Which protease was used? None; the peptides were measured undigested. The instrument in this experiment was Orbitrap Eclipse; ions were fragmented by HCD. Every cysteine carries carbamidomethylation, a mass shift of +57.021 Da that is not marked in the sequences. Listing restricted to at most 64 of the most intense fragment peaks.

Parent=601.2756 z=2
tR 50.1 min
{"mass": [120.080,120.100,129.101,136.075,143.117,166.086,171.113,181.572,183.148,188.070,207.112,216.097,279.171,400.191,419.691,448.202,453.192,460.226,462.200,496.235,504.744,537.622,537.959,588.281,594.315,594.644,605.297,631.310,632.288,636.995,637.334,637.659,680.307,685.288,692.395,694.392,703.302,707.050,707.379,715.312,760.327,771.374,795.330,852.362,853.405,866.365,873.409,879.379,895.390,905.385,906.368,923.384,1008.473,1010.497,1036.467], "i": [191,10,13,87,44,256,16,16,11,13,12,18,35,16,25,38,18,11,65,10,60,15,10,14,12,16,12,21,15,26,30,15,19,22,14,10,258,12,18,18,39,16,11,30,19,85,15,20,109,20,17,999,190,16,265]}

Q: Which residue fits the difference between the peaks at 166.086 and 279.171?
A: The match is leucine or isoleucine (L/I): gap 113.085, residue mass 113.084.

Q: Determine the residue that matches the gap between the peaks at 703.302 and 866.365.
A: The two peaks differ by 163.063; this matches tyrosine (Y), residue mass 163.063.

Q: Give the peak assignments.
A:
  166.086 y1 +F
  279.171 y2 +I
  400.191 b4
  588.281 b6 +ST
  703.302 b7 +D
  866.365 b8 +Y
  923.384 b9 +G
  462.200 b9^2
  1036.467 b10 +I
  685.288 b7-H2O
  905.385 b9-H2O
  906.368 b9-NH3
  453.192 b9-H2O^2
  216.097 a3
  895.390 a9
  1008.473 a10
  143.117 int(GI-CO)
  171.113 int(GI)
  120.080 imm. F
  136.075 imm. Y

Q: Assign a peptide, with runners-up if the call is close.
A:
- AGDRSTDYGIF | 99%